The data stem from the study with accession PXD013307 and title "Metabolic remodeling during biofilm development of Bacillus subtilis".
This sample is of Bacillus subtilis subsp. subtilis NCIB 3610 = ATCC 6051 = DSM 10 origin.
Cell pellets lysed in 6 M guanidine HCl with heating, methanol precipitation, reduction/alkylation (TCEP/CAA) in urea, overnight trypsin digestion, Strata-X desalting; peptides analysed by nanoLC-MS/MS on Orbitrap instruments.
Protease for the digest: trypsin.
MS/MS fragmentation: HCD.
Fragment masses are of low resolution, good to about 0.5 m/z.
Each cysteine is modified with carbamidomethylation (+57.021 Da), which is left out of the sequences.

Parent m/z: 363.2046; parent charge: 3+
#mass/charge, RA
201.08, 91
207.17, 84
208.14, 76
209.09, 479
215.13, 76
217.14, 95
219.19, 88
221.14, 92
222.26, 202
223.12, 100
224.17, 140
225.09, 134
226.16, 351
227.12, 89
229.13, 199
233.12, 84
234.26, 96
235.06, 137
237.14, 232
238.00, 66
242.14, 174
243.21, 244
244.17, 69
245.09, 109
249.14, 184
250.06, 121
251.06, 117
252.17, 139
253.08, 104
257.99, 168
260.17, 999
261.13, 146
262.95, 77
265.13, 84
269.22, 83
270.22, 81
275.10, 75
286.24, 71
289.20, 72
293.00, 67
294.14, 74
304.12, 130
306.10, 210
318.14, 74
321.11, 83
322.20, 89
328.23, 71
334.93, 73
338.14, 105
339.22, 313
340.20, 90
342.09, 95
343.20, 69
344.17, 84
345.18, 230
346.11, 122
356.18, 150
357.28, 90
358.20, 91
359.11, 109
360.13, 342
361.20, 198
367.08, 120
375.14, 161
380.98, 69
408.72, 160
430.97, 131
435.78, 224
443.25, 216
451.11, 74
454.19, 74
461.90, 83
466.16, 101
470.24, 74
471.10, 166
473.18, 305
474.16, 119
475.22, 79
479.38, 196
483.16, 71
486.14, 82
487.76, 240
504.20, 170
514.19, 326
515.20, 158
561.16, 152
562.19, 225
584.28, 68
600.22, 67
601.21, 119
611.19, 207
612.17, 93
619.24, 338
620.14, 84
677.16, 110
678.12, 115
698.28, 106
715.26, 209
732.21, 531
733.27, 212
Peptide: INKLDEDLK
Probability: 0.50
Alternative assignments: LNKLDEDLK, probability 0.50
The sequence fits with Ile and with Leu.
Observed mass: 1086.592 Da
Peak assignments for the first candidate:
m/z 260.17: y2
m/z 732.21: y6
m/z 226.16: b4-H2O^2
m/z 619.24: y5
m/z 487.76: y8^2
m/z 733.27: y6 M+1
m/z 504.20: y4
m/z 375.14: y3
m/z 356.18: b3
m/z 430.97: y7^2
m/z 620.14: y5 M+1
m/z 328.23: a3
m/z 584.28: b5